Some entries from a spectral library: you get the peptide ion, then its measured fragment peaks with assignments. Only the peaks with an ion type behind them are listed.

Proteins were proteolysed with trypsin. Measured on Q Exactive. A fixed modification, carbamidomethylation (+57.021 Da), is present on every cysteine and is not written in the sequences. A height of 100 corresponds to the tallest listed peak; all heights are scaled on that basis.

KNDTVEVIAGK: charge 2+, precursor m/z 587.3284
84.081 100 imm. K-NH3
86.097 20 imm. L/I
101.108 9 a1
129.103 69 y1-H2O
130.086 9 y1-NH3
147.113 17 y1
186.124 7 y2-H2O
201.124 3 int. TV
204.134 37 y2
226.119 6 b2-NH3
229.119 4 int. VE
243.145 5 b2
275.171 43 y3
313.115 3 int. NDT-H2O
328.187 3 int. VEV
330.167 3 int. TVE
331.125 4 int. NDT
341.146 4 b3-NH3
358.172 6 b3
388.256 21 y4
429.235 4 int. TVEV
445.193 7 int. DTVE
487.325 9 y5
558.289 5 b5
616.367 18 y6
670.305 7 b6-NH3
687.329 17 b6
715.435 10 y7
758.404 4 a7
768.389 4 b7-H2O
769.375 8 b7-NH3
786.399 30 b7
816.483 12 y8
899.483 9 b8
931.510 16 y9
1027.537 4 b10
1045.554 28 y10
Estimated confidence: 99%

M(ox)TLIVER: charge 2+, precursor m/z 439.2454
102.056 10 imm. E
104.053 33 imm. M
158.093 13 y1-NH3
175.119 100 y1
185.093 7 b2-CH4SO
221.096 11 a2
249.090 16 b2
403.228 50 y3
516.311 80 y4
629.399 80 y5
Estimated confidence: 90%

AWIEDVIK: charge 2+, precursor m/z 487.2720
72.082 10 imm. V
84.081 10 imm. K-NH3
86.097 47 imm. L/I
129.103 16 y1-H2O
130.086 6 y1-NH3
147.113 20 y1
187.108 4 int. DV-CO
215.103 2 int. DV
215.140 5 int. IE-CO
230.129 59 a2
242.187 2 y2-H2O
243.134 11 int. IE
245.077 7 int. ED
258.124 47 b2
260.197 22 y2
326.136 2 int. EDV-H2O
328.187 3 int. DVI
344.146 17 int. EDV
358.161 49 int. IED
359.266 10 y3
443.241 6 y7-NH3 2+
457.230 33 int. IEDV
474.293 18 y4
585.325 6 y5-H2O
603.335 38 y5
716.419 100 y6
902.500 3 y7
Estimated confidence: 99%